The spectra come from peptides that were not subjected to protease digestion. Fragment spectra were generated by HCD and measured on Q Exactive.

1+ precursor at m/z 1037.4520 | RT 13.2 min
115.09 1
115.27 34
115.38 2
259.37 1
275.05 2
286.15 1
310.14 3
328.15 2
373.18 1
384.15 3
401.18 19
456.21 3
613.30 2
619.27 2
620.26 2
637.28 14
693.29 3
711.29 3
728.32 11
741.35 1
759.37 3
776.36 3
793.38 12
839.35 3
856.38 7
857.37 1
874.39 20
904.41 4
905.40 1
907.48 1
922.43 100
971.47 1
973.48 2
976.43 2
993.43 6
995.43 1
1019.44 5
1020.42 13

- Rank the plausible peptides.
  * DERPTEQY 99%

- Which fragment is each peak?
  286.15 ER internal | 310.14 y2 | 328.15 PTE internal | 373.18 a3 | 401.18 b3 | 456.21 PTEQ internal | 619.27 y5-H2O | 620.26 y5-NH3 | 637.28 y5 | 711.29 b6-NH3 | 728.32 b6 | 776.36 y6-NH3 | 793.38 y6 | 839.35 b7-NH3 | 856.38 b7 | 904.41 y7-H2O | 905.40 y7-NH3 | 922.43 y7 | 1019.44 p-H2O | 1020.42 p-NH3